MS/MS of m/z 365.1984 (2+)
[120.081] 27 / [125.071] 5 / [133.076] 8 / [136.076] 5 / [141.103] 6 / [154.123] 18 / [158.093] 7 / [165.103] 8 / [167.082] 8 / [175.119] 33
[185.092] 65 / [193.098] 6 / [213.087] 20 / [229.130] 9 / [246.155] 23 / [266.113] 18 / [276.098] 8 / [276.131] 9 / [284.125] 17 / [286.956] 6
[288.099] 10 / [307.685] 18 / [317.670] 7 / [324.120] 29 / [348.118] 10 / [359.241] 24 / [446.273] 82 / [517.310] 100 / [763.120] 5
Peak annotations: y1 (175.119); y2 (246.155); y3 (359.241); y4 (446.273); y5 (517.310); y6++ (307.685); b2 (213.087); b3 (284.125); y1-NH3 (158.093); y2-NH3 (229.130); b3-H2O (266.113); a2 (185.092)
Suggested sequence: DPASLAR [very strong, 99%]
PTMs: none | Monoisotopic mass: 728.3817 Da | Share of listed intensity explained: 70% | Backbone bonds with an ion: 6 of 6 | Source protein: Alpha-1,2-mannosidase family protein, putative (AFUA_1G10790, Q4WT26) | Position in protein: 383-389 | Cleavage: one end was not made by the enzyme | Order not fixed by the main ion series: none

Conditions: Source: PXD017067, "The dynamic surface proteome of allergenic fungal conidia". Digest: trypsin. Note that the instrument was Q Exactive.